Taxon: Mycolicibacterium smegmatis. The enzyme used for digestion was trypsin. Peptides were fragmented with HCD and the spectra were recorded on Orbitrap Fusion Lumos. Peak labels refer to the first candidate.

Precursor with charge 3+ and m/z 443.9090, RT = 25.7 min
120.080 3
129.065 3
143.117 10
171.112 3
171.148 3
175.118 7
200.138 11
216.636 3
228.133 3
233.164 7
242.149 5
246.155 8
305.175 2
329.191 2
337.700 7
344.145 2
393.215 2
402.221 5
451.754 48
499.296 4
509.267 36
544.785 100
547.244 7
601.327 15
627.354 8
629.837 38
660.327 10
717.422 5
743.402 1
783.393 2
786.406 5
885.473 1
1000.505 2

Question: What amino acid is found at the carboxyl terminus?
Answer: Arginine, symbol R.

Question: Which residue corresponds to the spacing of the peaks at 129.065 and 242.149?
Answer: Delta = 113.084; match: leucine or isoleucine (L/I) (residue mass 113.084).

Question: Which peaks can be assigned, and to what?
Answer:
- 175.12: y(1) +R
- 216.64: y(3)²⁺ +RT
- 337.70: y(5)²⁺ +IE
- 402.22: y(6)²⁺ +E
- 451.75: y(7)²⁺ +V
- 509.27: y(8)²⁺ +D
- 544.79: y(9)²⁺ +A
- 601.33: y(10)²⁺ +I
- 629.84: y(11)²⁺ +G
- 129.07: b(2) +AG
- 242.15: b(3) +I
- 786.41: y(6)-NH3
- 393.22: y(6)-H2O²⁺
- 885.47: y(7)-NH3
- 1000.51: y(8)-NH3
- 143.12: GI-CO internal
- 171.11: GI internal
- 344.15: DVE internal

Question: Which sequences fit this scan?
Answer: AGIADVEIERTR
Posterior probability: 99%
Other candidates: n/a